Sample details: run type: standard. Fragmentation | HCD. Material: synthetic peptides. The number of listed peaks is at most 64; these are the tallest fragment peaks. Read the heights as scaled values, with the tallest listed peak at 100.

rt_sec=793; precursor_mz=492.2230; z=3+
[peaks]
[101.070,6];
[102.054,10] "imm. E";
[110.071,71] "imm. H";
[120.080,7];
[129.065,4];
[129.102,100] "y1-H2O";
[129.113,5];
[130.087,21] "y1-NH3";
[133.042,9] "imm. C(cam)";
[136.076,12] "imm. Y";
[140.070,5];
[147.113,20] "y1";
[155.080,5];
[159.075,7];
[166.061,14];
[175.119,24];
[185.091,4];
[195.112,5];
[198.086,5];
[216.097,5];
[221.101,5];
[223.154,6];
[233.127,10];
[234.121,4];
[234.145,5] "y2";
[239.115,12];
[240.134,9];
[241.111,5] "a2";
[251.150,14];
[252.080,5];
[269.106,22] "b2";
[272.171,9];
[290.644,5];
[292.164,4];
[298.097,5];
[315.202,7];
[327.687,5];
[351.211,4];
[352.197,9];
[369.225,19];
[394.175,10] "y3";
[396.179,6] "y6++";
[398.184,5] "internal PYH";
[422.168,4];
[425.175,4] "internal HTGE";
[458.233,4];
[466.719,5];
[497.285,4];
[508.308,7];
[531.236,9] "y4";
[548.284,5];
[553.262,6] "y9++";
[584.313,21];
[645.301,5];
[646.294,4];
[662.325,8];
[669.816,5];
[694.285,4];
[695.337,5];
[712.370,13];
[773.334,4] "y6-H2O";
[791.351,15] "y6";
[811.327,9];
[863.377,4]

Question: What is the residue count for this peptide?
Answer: 12 residues in total.

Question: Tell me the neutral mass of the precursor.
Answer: The calculation (m/z − 1.00728) × 3 returns 1473.647 Da.

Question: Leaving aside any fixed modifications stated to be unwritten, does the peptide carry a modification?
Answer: Yes. Modification entry: carbamidomethylation on C10.

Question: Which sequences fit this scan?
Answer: MHTGEKPYHC(cam)SK (very strong)
Probable co-eluting peptide: KYQQNVQSQPPR, 3+, precursor 491.59. Ions: 175.119 [y1], 272.171 [y2], 292.164 [b2], 369.225 [y3], 497.285 [y4], 548.284 [b4], 584.313 [y5], 662.325 [b5], 712.370 [y6]